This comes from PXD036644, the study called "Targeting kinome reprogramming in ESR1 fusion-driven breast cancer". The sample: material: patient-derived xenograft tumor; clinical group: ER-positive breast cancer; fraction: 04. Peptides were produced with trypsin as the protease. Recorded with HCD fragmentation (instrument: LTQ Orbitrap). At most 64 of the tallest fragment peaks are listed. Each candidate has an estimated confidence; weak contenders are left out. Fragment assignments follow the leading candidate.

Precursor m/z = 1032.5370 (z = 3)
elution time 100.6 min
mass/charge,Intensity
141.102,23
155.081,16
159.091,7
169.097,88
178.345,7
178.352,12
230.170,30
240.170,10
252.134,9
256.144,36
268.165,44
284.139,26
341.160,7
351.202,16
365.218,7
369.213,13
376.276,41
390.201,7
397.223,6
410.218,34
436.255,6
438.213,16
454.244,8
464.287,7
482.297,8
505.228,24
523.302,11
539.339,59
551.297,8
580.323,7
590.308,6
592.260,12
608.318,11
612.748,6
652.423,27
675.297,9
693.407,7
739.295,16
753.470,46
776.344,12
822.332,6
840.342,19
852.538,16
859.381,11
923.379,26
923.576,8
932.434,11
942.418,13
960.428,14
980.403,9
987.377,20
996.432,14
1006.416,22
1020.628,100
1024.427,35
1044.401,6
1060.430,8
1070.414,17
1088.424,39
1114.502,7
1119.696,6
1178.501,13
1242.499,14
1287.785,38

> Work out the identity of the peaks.
141.102	PA-CO internal
155.081	PG internal
159.091	imm W
169.097	PA internal
230.170	cleaved tag
252.134	PGP internal
256.144	PW-CO internal
268.165	GLP internal
284.139	PW internal
341.160	GPW internal
365.218	PAVP internal
369.213	PAVT internal
376.276	y1+
390.201	b1+
397.223	PWL internal
436.255	PAVPA internal
438.213	PGPW internal
454.244	GPWL internal
482.297	PAVTL internal
505.228	b2+
539.339	y2+
551.297	PGPWL internal
592.260	b3+
608.318	PGPWLG internal
652.423	y3+
675.297	b4-CH4SO+
739.295	b4+
753.470	y4+
776.344	b5-CH4SO+
822.332	b5-H2O+
840.342	b5+
852.538	y5+
923.379	b6-CH4SO+
923.576	y6+
987.377	b6+
1020.628	y7+
1024.427	b7-CH4SO+
1060.430	a7+
1070.414	b7-H2O+
1088.424	b7+
1119.696	y8+
1178.501	b9-CH4SO+
1242.499	b9+
1287.785	y10+

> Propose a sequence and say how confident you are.
[+229.1629]-C[+57.0215]DSM[+15.9949]TM[+15.9949]TPGPWLGLPAVPAVTLYK[+229.1629]
Assignment confidence: high